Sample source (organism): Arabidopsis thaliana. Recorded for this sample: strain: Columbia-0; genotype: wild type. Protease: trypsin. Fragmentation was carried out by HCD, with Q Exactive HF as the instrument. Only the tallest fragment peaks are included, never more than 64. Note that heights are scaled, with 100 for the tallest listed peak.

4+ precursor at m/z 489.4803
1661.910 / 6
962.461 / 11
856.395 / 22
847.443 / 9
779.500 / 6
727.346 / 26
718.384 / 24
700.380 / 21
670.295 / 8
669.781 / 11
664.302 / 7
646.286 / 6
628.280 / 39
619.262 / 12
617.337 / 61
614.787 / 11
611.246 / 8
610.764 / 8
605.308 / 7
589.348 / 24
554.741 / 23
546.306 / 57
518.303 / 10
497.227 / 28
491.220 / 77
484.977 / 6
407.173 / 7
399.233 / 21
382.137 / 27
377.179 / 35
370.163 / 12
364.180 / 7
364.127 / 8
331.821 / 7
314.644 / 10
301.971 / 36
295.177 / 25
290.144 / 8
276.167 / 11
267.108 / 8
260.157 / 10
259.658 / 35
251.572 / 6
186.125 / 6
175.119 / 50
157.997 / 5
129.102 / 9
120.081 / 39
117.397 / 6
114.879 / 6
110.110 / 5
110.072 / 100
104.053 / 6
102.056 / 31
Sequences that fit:
#1 LREFATEDHEVHNSDR	0.99
Modifications: none | Chemical formula: C81H123N27O30 | Calculated monoisotopic mass: 1953.8929 Da | Explained intensity: 78% | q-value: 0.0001 | Order taken from the database: L1-E3
Ion assignments:
1661.910 / 6 [none]
962.461 / 11 [b8]
856.395 / 22 [y7]
847.443 / 9 [b7]
779.500 / 6 [none]
727.346 / 26 [y6]
718.384 / 24 [b6]
700.380 / 21 [b6-H2O]
670.295 / 8 [none]
669.781 / 11 [y11²⁺]
664.302 / 7 [none]
646.286 / 6 [none]
628.280 / 39 [y5]
619.262 / 12 [y10²⁺]
617.337 / 61 [b5]
614.787 / 11 [b10²⁺]
611.246 / 8 [y5-NH3]
610.764 / 8 [none]
605.308 / 7 [none]
589.348 / 24 [a5]
554.741 / 23 [y9²⁺]
546.306 / 57 [b4]
518.303 / 10 [none]
497.227 / 28 [y8²⁺]
491.220 / 77 [y4]
484.977 / 6 [prec-H2O⁴⁺]
407.173 / 7 [none]
399.233 / 21 [b3]
382.137 / 27 [internal EDH]
377.179 / 35 [y3]
370.163 / 12 [y9³⁺]
364.180 / 7 [y6²⁺]
364.127 / 8 [internal EDH-H2O]
331.821 / 7 [y8³⁺]
314.644 / 10 [y5²⁺]
301.971 / 36 [none]
295.177 / 25 [none]
290.144 / 8 [y2]
276.167 / 11 [none]
267.108 / 8 [internal HE]
260.157 / 10 [none]
259.658 / 35 [none]
251.572 / 6 [none]
186.125 / 6 [none]
175.119 / 50 [y1]
157.997 / 5 [none]
129.102 / 9 [none]
120.081 / 39 [imm. F]
117.397 / 6 [none]
114.879 / 6 [none]
110.110 / 5 [none]
110.072 / 100 [imm. H]
104.053 / 6 [none]
102.056 / 31 [imm. E]